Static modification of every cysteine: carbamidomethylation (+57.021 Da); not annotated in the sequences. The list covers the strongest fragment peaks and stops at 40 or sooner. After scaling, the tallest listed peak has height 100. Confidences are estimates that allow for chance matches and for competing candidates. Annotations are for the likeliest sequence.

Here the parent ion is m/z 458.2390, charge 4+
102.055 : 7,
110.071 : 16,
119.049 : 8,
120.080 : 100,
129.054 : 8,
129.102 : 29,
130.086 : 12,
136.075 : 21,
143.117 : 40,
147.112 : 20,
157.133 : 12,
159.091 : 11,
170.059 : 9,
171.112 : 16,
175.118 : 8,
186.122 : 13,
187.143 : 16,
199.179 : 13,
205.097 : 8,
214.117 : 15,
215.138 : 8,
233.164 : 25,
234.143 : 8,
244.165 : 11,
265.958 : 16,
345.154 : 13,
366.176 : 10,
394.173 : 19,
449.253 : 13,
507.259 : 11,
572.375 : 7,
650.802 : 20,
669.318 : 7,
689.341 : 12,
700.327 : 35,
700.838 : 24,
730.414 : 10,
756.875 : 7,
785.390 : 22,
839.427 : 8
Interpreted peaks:
* 110.071 = imm. H
* 120.080 = imm. F
* 129.102 = y1-H2O
* 130.086 = y1-NH3
* 143.117 = internal GL-CO
* 147.112 = y1
* 171.112 = internal GL
* 186.122 = internal VN-CO
* 205.097 = internal FG
* 214.117 = internal VN
* 233.164 = a2
* 234.143 = y2
* 366.176 = y6^2
* 394.173 = y3
* 507.259 = y4
* 650.802 = y11^2
* 756.875 = y13^2
* 785.390 = y14^2
Putative IDs:
1. IFGLVNRPSDSHICSK (99%)
Modified residues: only the fixed ones
Chemical formula: C79H128N24O24S
Mass error: +0.8 ppm
Bond coverage: 8 of 15
Organism: Dictyostelium discoideum

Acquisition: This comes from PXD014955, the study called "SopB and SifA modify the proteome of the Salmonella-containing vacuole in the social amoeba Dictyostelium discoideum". Species listed for the study: Dictyostelium discoideum and Salmonella enterica subsp. enterica serovar Typhimurium str. 14028S. Proteins were digested with trypsin. The spectra come from Q Exactive, and fragmentation was by HCD.